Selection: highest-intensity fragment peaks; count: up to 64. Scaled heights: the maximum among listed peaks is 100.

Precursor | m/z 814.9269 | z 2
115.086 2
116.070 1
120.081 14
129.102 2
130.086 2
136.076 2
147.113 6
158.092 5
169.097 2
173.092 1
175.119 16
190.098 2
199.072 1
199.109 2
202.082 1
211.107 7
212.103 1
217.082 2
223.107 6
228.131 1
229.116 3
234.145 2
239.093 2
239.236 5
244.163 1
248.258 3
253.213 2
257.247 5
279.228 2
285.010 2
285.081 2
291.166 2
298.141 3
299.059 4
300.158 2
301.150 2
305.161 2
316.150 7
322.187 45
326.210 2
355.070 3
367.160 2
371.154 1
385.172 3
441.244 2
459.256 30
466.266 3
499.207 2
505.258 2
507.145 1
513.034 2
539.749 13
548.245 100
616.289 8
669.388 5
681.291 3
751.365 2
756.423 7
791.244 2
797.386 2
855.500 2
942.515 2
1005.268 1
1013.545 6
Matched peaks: y1 147.11; y2 234.15; y3 291.17; y5 459.26; y7 669.39; y8 756.42; y9 855.50; y10 942.52; y11 1013.55; b2 229.12; b3 316.15; b6 616.29; y1-H2O 129.10; y1-NH3 130.09; y5-H2O 441.24; b2-H2O 211.11; b3-H2O 298.14; b4-H2O 385.17; b5-H2O 499.21; internal SNV 301.15
Best match: [+42.0106]-SVSSNVASVSPIPAGSK, 99%
Modified residues: acetylation on the N-terminus
Error: -1.5 ppm
Matched intensity: 27%
Backbone bonds with an ion: 11 of 16
Species: Homo sapiens

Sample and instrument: The sample was obtained from Homo sapiens. Recorded for this sample: run type: fraction series; material: post-mortem brain tissue; clinical group: dementia; fraction: ERLIC fraction 09. The enzyme used for digestion was trypsin. The data were collected using HCD fragmentation.